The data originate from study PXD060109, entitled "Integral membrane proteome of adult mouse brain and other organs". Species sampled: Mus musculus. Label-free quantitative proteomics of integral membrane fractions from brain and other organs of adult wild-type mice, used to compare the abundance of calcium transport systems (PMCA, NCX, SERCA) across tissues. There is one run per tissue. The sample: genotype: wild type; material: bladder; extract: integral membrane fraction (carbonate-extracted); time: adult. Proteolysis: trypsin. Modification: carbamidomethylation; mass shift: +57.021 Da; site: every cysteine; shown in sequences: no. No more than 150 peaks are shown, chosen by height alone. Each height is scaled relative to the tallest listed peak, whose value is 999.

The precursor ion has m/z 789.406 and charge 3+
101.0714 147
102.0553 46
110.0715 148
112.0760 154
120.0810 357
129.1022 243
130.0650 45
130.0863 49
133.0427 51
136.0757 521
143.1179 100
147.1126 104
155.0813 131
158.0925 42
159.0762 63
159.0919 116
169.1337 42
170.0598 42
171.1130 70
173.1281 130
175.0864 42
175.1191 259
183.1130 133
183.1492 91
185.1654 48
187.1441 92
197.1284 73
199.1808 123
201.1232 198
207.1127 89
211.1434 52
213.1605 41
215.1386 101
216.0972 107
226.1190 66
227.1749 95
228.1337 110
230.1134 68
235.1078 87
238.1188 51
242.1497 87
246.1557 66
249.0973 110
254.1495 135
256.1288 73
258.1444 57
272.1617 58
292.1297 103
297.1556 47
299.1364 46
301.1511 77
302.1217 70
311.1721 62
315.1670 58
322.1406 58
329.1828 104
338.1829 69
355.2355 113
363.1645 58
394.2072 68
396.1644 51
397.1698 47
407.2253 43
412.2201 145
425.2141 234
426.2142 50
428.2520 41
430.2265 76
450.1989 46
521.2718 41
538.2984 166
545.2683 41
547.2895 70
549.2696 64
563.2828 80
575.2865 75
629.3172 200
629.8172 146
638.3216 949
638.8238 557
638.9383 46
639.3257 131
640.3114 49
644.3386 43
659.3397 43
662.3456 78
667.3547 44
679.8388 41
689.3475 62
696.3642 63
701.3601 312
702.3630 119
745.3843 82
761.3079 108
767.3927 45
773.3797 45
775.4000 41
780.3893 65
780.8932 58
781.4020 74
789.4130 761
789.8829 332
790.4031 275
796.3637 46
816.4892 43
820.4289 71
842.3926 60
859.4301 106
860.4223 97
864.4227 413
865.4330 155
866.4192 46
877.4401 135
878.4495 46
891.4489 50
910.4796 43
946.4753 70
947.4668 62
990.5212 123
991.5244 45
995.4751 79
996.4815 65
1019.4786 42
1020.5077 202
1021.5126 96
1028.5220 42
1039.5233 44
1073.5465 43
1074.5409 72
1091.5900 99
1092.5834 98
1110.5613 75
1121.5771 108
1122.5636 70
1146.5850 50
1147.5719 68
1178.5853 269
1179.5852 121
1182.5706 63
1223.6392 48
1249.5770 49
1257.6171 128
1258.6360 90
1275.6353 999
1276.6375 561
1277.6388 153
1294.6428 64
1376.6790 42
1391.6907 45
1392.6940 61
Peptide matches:
  LSAYQVTNLTPGTK[+27.9949]YYISYR | 90%
Formula: C109H164N26O33 | Backbone bonds with an ion: 15 of 19 | Protein: Uroplakin-2 (Upk2, P38575) | Protein's organism: Mus musculus | Observed mass: 2365.196 Da
Peak labels: 175.1191 = y1 +R, 338.1829 = y2 +Y, 425.2141 = y3 +S, 538.2984 = y4 +I, 701.3601 = y5 +Y, 864.4227 = y6 +Y, 1020.5077 = y7 +K[+27.9949], 1178.5853 = y9 +GT, 1275.6353 = y10 +P, 638.3216 = y10 2+, 1376.6790 = y11 +T, 745.3843 = y12 2+ +L, 201.1232 = b2 +LS, 272.1617 = b3 +A, 563.2828 = b5 +YQ, 662.3456 = b6 +V, 877.4401 = b8 +TN, 990.5212 = b9 +L, 158.0925 = y1-NH3, 521.2718 = y4-NH3, 1257.6171 = y10-H2O, 629.3172 = y10-H2O 2+, 679.8388 = y11-H2O 2+, 1039.5233 = y17-NH3 2+, 183.1130 = b2-H2O, 254.1495 = b3-H2O, 545.2683 = b5-H2O, 644.3386 = b6-H2O, 859.4301 = b8-H2O, 860.4223 = b8-NH3, 1074.5409 = b10-NH3, 173.1281 = a2, 155.0813 = int(PG), 159.0762 = int(SA), 187.1441 = int(LT-CO), 197.1284 = int(LT-H2O), 207.1127 = int(AY-CO), 215.1386 = int(LT), 216.0972 = int(TN), 228.1337 = int(QV), 235.1078 = int(AY), 238.1188 = int(TPG-H2O), 256.1288 = int(TPG), 258.1444 = int(TK[+27.9949]), 292.1297 = int(YQ), 297.1556 = int(VTN-H2O), 311.1721 = int(QVT-H2O), 315.1670 = int(VTN), 322.1406 = int(SAY), 329.1828 = int(QVT), 363.1645 = int(AYQ), 412.2201 = int(PGTK[+27.9949]), 428.2520 = int(VTNL), 430.2265 = int(TNLT), 450.1989 = int(SAYQ), 101.0714 = immonium Q, 136.0757 = immonium Y, 426.2142 = y3 13C, 629.8172 = y10-H2O 2+ 13C, 638.8238 = y10 2+ 13C, 639.3257 = y10 2+ 13C2, 702.3630 = y5 13C, 865.4330 = y6 13C, 878.4495 = b8 13C, 991.5244 = b9 13C, 1021.5126 = y7 13C, 1179.5852 = y9 13C, 1276.6375 = y10 13C, 1277.6388 = y10 13C2